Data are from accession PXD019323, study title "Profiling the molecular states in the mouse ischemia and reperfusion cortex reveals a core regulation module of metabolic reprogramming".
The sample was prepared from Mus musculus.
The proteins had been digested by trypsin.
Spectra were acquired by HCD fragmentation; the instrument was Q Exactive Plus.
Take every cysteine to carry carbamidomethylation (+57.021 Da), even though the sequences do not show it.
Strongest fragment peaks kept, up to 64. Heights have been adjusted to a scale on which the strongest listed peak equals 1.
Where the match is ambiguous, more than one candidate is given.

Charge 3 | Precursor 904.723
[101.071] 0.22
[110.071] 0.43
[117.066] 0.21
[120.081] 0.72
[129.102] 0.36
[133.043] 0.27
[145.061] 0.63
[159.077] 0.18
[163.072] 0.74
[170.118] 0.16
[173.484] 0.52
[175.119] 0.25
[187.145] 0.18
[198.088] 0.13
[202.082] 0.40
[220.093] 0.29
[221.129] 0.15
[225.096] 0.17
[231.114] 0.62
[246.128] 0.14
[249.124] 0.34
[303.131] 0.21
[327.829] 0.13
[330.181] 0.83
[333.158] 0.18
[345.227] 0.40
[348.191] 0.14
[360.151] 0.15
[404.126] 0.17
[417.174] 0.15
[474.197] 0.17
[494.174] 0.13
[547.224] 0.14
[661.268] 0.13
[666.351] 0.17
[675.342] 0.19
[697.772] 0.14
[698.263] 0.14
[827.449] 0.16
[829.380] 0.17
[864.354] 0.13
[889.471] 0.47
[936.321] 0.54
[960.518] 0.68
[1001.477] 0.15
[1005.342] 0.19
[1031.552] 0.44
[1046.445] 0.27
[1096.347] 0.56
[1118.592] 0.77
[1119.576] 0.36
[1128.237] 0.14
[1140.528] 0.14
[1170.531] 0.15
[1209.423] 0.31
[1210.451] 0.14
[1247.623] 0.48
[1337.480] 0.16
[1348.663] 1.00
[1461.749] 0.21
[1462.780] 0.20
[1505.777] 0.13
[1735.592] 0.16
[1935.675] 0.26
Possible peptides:
- KECENCDCLQGFQLTHSLGGGTGSG (confidence 0.90)
PTMs: only the fixed ones
Elemental formula: C108H170N34O42S3
Calculated mass: 2711.1374 Da
Explained intensity: 36%
Bond coverage: 10 of 24
Source protein: Tubulin beta-3 chain (Tubb3, Q9ERD7)
Taxon: Mus musculus
Measured neutral mass: 2711.147 Da
Peak identities:
[101.071] 0.22 immonium Q
[110.071] 0.43 immonium H
[117.066] 0.21 none
[120.081] 0.72 immonium F
[129.102] 0.36 none
[133.043] 0.27 immonium C(cam)
[145.061] 0.63 y(2)-H2O+
[159.077] 0.18 none
[163.072] 0.74 y(2)+
[170.118] 0.16 none
[173.484] 0.52 none
[175.119] 0.25 none
[187.145] 0.18 none
[198.088] 0.13 none
[202.082] 0.40 y(3)-H2O+
[220.093] 0.29 y(3)+
[221.129] 0.15 none
[225.096] 0.17 none
[231.114] 0.62 none
[246.128] 0.14 none
[249.124] 0.34 none
[303.131] 0.21 y(4)-H2O+
[327.829] 0.13 none
[330.181] 0.83 none
[333.158] 0.18 QGF internal
[345.227] 0.40 none
[348.191] 0.14 none
[360.151] 0.15 y(5)-H2O+
[404.126] 0.17 CEN internal
[417.174] 0.15 y(6)-H2O+
[474.197] 0.17 y(7)-H2O+
[494.174] 0.13 none
[547.224] 0.14 b(4)+
[661.268] 0.13 b(5)+
[666.351] 0.17 none
[675.342] 0.19 none
[697.772] 0.14 b(11)++
[698.263] 0.14 none
[827.449] 0.16 none
[829.380] 0.17 y(10)+
[864.354] 0.13 none
[889.471] 0.47 none
[936.321] 0.54 b(7)+
[960.518] 0.68 none
[1001.477] 0.15 none
[1005.342] 0.19 none
[1031.552] 0.44 none
[1046.445] 0.27 none
[1096.347] 0.56 b(8)+
[1118.592] 0.77 none
[1119.576] 0.36 none
[1128.237] 0.14 none
[1140.528] 0.14 none
[1170.531] 0.15 none
[1209.423] 0.31 b(9)+
[1210.451] 0.14 none
[1247.623] 0.48 none
[1337.480] 0.16 b(10)+
[1348.663] 1.00 none
[1461.749] 0.21 none
[1462.780] 0.20 none
[1505.777] 0.13 none
[1735.592] 0.16 none
[1935.675] 0.26 none